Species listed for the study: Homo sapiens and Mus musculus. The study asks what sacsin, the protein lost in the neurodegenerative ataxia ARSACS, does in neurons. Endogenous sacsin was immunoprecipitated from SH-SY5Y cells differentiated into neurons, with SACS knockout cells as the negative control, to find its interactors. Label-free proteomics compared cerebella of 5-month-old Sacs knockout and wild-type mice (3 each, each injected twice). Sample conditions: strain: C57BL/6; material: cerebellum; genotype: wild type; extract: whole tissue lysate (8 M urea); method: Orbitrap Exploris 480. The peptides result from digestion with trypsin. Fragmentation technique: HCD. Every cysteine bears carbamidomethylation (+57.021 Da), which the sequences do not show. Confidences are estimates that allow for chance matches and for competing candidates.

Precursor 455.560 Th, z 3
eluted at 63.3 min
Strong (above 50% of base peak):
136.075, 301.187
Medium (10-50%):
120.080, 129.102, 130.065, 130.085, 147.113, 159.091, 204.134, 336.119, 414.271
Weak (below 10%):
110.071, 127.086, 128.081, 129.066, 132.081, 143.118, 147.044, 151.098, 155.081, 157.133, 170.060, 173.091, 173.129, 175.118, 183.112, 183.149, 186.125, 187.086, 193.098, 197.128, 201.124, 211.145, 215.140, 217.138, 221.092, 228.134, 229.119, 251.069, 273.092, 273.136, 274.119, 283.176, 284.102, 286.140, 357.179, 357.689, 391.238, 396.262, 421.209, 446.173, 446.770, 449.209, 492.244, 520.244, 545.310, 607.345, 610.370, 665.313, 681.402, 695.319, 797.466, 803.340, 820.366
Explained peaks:
m/z 147.113: y1 +K
m/z 204.134: y2 +G
m/z 301.187: y3 +P
m/z 151.098: y3^2+
m/z 414.271: y4 +I
m/z 545.310: y5 +M
m/z 221.092: b2 +YG
m/z 336.119: b3 +D
m/z 449.209: b4 +L
m/z 520.244: b5 +A
m/z 820.366: b7 +NW
m/z 129.102: y1-18
m/z 130.085: y1-17
m/z 186.125: y2-18
m/z 283.176: y3-18
m/z 396.262: y4-18
m/z 357.689: y6-17^2+
m/z 803.340: b7-17
m/z 193.098: a2
m/z 421.209: a4
m/z 492.244: a5
m/z 127.086: internal PG-28
m/z 155.081: internal PG
m/z 183.149: internal IP-28
m/z 201.124: internal DL-28
m/z 211.145: internal IP
m/z 229.119: internal DL
m/z 286.140: internal GDL
m/z 357.179: internal GDLA
m/z 136.075: imm(Y)
m/z 159.091: imm(W)
Plausible peptides:
- YGDLANWMIPGK (99%)
Chemical formula: C63H93N15O17S
Explained intensity: 74%
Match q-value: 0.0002